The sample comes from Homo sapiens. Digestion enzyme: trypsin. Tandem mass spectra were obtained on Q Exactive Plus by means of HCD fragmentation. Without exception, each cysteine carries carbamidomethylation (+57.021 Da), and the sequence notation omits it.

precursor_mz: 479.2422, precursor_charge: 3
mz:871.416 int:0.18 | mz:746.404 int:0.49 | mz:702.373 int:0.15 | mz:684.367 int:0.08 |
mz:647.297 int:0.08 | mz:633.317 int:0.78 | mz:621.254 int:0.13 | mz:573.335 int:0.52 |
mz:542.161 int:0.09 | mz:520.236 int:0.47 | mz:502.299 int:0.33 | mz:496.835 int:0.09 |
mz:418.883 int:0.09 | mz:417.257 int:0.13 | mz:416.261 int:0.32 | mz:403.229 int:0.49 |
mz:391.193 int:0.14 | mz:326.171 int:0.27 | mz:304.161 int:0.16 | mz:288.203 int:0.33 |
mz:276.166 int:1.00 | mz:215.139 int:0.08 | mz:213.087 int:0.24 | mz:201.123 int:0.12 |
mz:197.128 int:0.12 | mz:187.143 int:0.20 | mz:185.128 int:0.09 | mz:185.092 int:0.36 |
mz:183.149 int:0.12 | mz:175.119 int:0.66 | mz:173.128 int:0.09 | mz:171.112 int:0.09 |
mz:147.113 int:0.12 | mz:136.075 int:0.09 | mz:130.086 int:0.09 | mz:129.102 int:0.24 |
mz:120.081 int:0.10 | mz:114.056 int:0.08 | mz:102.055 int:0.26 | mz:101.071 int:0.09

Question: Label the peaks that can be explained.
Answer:
y1	175.119
y2	304.161
y3	403.229
y4	502.299
y5	573.335
y6	702.373
b5	621.254
y6-H2O	684.367
b2-CH4SO	185.092
immonium E	102.055

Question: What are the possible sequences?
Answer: TM(+15.99)KEDLEAVVER
Estimated confidence: confident
Alternatives: none found